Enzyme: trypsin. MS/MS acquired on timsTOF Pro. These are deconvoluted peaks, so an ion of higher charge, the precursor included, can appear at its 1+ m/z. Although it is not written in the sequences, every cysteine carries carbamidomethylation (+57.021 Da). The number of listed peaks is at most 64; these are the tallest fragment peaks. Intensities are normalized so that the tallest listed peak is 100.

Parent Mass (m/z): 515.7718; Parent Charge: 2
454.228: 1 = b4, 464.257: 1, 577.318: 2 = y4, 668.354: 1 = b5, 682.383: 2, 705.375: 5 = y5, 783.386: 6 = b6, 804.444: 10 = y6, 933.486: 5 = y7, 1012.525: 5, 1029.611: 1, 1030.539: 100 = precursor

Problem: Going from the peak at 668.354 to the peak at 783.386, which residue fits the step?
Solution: The spacing of 115.032 matches aspartate (D), whose residue mass is 115.027.

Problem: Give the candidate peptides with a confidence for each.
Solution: PEVQK(+86.04)DTK (strong)

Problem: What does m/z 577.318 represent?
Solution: The annotation at m/z 577.318 is y4, which stands for the last 4 residues (KDTK), charge 1+.

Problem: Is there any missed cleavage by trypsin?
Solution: There are none.

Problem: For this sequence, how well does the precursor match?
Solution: The computed m/z is 515.7744; the error is therefore -5.0 ppm.